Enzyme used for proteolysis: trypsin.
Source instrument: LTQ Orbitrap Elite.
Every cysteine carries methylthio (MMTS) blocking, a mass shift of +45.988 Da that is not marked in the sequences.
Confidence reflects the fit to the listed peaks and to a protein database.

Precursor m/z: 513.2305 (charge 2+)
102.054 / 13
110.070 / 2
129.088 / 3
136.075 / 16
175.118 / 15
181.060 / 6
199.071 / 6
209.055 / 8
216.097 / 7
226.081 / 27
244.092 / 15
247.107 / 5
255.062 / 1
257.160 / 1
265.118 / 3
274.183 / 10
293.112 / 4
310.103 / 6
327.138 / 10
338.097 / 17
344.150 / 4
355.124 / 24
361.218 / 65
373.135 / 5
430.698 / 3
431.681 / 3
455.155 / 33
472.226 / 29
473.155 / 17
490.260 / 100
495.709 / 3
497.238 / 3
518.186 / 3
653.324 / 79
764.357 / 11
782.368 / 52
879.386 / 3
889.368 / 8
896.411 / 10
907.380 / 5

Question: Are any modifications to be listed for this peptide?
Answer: The answer is no.

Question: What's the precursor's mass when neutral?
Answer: The value is 1024.446 Da, the product of (m/z − 1.00728) and 2.

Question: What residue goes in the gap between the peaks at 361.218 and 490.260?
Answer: Here the gap is 129.042, a match for glutamate (E) with its residue mass of 129.043.

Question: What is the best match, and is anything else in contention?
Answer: ENEYESVR
Assignment confidence: firm

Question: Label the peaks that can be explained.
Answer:
102.054: a1
136.075: immonium Y
175.118: y1
216.097: a2
226.081: b2-H2O
244.092: b2
257.160: y2-NH3
265.118: internal-EY-CO
274.183: y2
293.112: internal-EY
355.124: b3-H2O
361.218: y3
373.135: b3
490.260: y4
518.186: b4-H2O
653.324: y5
764.357: y6-H2O
782.368: y6
879.386: y7-NH3
896.411: y7

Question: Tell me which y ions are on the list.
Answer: y1, y2, y3, y4, y5, y6 and y7.